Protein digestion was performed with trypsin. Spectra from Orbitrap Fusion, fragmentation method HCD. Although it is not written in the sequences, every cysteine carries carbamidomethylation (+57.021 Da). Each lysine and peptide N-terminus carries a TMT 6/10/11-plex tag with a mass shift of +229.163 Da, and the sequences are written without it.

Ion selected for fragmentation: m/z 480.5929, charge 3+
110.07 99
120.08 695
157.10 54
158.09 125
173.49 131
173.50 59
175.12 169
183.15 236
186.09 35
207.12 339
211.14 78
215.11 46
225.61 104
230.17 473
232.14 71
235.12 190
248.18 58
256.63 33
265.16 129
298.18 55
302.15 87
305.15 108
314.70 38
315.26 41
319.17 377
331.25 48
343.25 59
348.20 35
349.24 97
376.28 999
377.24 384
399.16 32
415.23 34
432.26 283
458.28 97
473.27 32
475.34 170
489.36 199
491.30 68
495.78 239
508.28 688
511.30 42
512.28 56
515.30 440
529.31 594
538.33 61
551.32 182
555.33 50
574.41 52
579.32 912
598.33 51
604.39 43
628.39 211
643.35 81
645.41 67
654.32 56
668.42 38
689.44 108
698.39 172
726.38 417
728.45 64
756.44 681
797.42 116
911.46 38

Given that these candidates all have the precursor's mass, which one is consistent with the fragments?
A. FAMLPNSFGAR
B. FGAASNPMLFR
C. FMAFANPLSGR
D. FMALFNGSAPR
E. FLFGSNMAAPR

C, peptide FMAFANPLSGR. Series b and y, matched ions: 3 for A, 2 for B, 13 for C, 4 for D and 2 for E.

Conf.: 0.99
Peak annotations: 120.08 (imm(F)) | 158.09 (y1-17) | 175.12 (y1) | 183.15 (int(PL-28)) | 186.09 (int(AN)) | 211.14 (int(PL)) | 215.11 (y2-17) | 230.17 (intact tag) | 232.14 (y2) | 265.16 (y5^2+) | 298.18 (int(PLS)) | 302.15 (y3-17) | 319.17 (y3) | 349.24 (a1) | 377.24 (b1) | 415.23 (y4-17) | 432.26 (y4) | 508.28 (b2) | 511.30 (y5-18) | 512.28 (y5-17) | 529.31 (y5) | 551.32 (a3) | 579.32 (b3) | 643.35 (y6) | 698.39 (a4) | 726.38 (b4) | 797.42 (b5) | 911.46 (b6)